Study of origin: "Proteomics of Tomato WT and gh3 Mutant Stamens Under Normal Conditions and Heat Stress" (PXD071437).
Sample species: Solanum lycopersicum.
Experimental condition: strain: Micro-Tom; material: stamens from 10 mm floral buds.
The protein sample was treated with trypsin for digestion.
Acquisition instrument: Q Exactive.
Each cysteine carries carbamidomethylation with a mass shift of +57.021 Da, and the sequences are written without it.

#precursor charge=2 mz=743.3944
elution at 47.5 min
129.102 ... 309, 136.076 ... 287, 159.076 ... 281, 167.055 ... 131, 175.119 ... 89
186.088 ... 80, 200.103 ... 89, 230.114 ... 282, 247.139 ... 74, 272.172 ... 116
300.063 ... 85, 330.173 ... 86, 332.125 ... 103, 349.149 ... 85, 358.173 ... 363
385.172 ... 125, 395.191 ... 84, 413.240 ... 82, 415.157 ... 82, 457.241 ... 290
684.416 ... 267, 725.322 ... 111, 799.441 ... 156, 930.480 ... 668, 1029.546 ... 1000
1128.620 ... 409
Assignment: TGAQVVMDAVNKPR (prob. 0.99)
Formula: C62H108N20O20S
Mass error: -1.8 ppm
Share of listed intensity explained: 70%
Bonds covered: 9 of 13
Protein: Inositol-1-monophosphatase (A0A3Q7F153)
Taxon: Solanum lycopersicum
Neutral mass: 1484.774 Da
Fragment ions: b2+ = 159.076, y1+ = 175.119, int AQ = 200.103, b3+ = 230.114, y2+ = 272.172, b4+ = 358.173, b5+ = 457.241, y6+ = 684.416, y7+ = 799.441, y8+ = 930.480, y9+ = 1029.546, y10+ = 1128.620